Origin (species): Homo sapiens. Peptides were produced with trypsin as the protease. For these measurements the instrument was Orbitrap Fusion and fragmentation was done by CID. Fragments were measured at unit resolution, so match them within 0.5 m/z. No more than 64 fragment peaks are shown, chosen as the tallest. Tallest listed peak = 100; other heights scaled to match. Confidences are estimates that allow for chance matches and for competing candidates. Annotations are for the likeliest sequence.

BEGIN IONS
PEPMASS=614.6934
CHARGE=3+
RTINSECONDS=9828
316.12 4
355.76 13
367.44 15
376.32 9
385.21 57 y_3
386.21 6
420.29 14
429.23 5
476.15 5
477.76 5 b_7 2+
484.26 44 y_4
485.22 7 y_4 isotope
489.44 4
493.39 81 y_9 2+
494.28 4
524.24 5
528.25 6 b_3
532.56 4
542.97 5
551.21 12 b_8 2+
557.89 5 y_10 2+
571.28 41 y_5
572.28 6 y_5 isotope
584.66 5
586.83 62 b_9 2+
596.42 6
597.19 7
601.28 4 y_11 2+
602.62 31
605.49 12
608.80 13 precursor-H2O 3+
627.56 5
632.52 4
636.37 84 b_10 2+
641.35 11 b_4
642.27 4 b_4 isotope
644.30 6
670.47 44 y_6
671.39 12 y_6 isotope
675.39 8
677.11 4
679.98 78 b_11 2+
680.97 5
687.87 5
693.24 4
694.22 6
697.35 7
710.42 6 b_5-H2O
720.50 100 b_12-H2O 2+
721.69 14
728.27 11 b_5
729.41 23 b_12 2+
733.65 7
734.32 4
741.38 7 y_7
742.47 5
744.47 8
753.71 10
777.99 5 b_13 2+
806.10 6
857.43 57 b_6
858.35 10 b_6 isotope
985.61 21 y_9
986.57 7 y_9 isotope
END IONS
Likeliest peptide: (tmt)-ALNISEPFAVSVPLR (confidence 0.99)
PTMs: a TMT 6/10/11-plex tag on the N-terminus
Elemental formula: C82[13C]4H141N20[15N]O23
Mass error: -1.6 ppm
Intensity explained: 76%
Bonds covered: 11 of 14
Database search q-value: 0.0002
Protein match: Rho GTPase-activating protein 31 (ARHGAP31, Q2M1Z3)
Observed mass: 1841.058 Da
Residues the ladder does not order: A1-N3, L14-R15